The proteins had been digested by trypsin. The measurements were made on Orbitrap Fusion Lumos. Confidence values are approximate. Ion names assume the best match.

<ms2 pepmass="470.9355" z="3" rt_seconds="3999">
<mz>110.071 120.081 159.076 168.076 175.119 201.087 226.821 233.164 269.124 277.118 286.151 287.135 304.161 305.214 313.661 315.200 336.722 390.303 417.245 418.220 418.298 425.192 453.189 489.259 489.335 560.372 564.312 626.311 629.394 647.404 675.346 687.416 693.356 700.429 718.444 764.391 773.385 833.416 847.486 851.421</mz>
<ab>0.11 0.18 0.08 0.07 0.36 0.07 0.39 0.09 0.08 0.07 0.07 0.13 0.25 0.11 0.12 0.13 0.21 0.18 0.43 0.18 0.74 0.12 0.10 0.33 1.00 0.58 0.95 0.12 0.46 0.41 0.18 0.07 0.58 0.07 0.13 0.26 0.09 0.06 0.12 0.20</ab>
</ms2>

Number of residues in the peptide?
Peptide length = 10 residues.

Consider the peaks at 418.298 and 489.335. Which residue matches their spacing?
The difference is 71.037, which corresponds to alanine (A), residue mass 71.037.

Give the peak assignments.
y1 +R (175.12), y2 +E (304.16), y3 +I (417.25), y4 +F (564.31), y5 +E (693.36), y6 +A (764.39), y7 +S (851.42), b1 +[+304.2071]-L (418.30), b2 +A (489.34), b3 +A (560.37), b4 +S (647.40), b5 +A (718.44), b6 +E (847.49), y2-H2O (286.15), y2-NH3 (287.14), y5-H2O (675.35), y7-H2O (833.42), b4-H2O (629.39), b5-H2O (700.43), a1 (390.30), AS internal (159.08), AE internal (201.09), EF internal (277.12), imm(F) (120.08), intact tag (305.21)

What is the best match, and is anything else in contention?
[+304.2071]-LAASAEFIER (firm, 99%)